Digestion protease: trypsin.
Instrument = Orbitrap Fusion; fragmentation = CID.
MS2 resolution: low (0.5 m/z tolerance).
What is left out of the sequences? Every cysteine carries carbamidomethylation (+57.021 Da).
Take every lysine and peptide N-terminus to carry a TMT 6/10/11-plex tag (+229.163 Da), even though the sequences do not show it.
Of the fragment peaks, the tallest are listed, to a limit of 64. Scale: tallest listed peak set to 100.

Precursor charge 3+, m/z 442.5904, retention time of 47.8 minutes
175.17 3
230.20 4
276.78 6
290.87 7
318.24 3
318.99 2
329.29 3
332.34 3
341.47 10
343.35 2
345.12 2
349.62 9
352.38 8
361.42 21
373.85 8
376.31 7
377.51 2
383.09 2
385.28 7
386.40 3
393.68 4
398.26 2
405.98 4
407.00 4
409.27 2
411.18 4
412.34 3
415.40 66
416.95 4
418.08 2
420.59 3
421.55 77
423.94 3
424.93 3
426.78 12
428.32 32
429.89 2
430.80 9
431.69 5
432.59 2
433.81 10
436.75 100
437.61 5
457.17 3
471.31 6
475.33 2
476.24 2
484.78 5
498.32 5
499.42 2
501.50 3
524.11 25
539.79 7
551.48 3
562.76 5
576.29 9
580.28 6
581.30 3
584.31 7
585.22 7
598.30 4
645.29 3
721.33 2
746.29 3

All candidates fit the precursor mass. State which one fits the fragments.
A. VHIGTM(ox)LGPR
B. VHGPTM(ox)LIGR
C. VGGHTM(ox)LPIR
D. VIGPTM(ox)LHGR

Result: C, VGGHTM(ox)LPIR.

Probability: 0.95
Annotation:
  175.17 y1
  329.29 b1
  341.47 b5++
  385.28 y3
  436.75 prec-H2O+++
  498.32 y4
  576.29 b9++
  580.28 b4
  645.29 y5